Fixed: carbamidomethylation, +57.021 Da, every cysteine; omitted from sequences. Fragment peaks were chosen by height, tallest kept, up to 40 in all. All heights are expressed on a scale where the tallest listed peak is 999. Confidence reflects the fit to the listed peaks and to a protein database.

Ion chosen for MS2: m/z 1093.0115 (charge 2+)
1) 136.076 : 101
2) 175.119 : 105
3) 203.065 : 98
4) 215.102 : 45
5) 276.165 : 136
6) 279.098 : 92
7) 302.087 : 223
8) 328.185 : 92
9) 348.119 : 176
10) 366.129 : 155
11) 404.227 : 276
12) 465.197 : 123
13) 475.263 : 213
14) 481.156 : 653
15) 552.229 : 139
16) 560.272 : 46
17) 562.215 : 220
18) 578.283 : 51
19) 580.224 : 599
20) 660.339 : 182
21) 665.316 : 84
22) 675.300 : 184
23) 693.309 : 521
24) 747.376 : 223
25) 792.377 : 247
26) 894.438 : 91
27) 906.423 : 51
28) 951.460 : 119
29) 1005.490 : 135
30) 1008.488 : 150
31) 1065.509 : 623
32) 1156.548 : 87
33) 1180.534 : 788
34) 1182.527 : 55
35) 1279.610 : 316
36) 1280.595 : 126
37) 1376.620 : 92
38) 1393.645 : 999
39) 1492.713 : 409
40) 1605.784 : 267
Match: DSYDVLVNVDGGGFSGQAGATR (99%)
Molecular formula: C92H141N27O35 | Precursor error: +0.0 ppm | Explained intensity: 94% | Protein: Small ribosomal subunit protein uS9 (rpsI, A0A3Q8CX02) | Location: 59-80 | Species: Liquorilactobacillus hordei | Neutral mass: 2184.008 Da | Order not shown by the fragments: D1-S2, G16-Q17, G19-A20
Fragment assignments: y1 = 175.119 | y2 = 276.165 | y4 = 404.227 | y5 = 475.263 | y7 = 660.339 | y8 = 747.376 | y9 = 894.438 | y10 = 951.460 | y11 = 1008.488 | y12 = 1065.509 | y13 = 1180.534 | y14 = 1279.610 | y15 = 1393.645 | y16 = 1492.713 | y17 = 1605.784 | b2 = 203.065 | b3 = 366.129 | b4 = 481.156 | b5 = 580.224 | b6 = 693.309 | b7 = 792.377 | b8 = 906.423 | b9 = 1005.490 | y15-NH3 = 1376.620 | b3-H2O = 348.119 | b5-H2O = 562.215 | b6-H2O = 675.300 | a5 = 552.229 | a6 = 665.316 | internal DV = 215.102 | internal YD = 279.098 | internal DVL = 328.185 | internal SYDV = 465.197 | Imm-Y = 136.076

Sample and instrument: Conditions of this sample: organism: Liquorilactobacillus hordei; strain: TMW 1.1822; material: whole culture cells; treatment: none (single culture); time: 10 hour; medium: water kefir medium. Cleavage enzyme: trypsin. Mass spectrometer: Q Exactive HF. Fragmentation method: HCD.